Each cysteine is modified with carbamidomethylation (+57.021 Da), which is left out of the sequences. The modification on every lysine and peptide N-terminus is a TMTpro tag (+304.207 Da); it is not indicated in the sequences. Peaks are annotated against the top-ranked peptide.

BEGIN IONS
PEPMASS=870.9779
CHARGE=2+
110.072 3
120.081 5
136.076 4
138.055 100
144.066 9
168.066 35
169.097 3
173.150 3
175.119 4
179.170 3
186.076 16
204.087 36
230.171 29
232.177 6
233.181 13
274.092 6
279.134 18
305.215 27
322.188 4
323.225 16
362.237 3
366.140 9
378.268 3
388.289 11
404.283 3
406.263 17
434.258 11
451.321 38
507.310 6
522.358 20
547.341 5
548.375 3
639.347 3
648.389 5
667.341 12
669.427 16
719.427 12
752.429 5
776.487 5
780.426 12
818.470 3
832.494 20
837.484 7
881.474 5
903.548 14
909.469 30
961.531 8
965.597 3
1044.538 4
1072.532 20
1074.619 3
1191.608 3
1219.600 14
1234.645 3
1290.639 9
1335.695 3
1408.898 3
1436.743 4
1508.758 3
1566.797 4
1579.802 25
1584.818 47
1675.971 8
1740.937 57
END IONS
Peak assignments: 451.321 y1 +K; 522.358 y2 +A; 669.427 y3 +F; 832.494 y4 +Y; 961.531 y5 +E; 1074.619 y6 +L; 1234.645 y7 +C; 1335.695 y8 +T; 406.263 b1 +T; 507.310 b2 +T; 667.341 b3 +C; 780.426 b4 +L; 909.469 b5 +E; 1072.532 b6 +Y; 1219.600 b7 +F; 1290.639 b8 +A; 378.268 a1; 639.347 a3; 752.429 a4; 881.474 a5; 1044.538 a6; 1191.608 a7; 120.081 imm F; 136.076 imm Y; 305.215 whole tag
Call: TTCLEYFAK - 0.99
Formula: C67[13C]14H127N13[15N]4O22S; Calculated monoisotopic mass: 1739.9413 Da; Matched intensity: 34%; From protein: Thymidine kinase 2, mitochondrial (TK2, A0A9F3QTE1); Protein positions: 83-91; Protein's organism: Python bivittatus; Precursor neutral mass: 1739.941 Da

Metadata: The biological source of the sample is Python bivittatus. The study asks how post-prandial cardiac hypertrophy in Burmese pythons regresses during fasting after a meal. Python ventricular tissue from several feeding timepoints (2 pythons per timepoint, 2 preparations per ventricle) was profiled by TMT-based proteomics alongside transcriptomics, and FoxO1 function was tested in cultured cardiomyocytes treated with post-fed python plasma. The sample: material: heart ventricle tissue; mixed: pooled feeding timepoints (TMT multiplex). Digestion: trypsin. Spectrometer: Q Exactive HF-X. Peaks come from MaxQuant's processed lists, in which most multiply charged fragments are given as 1+.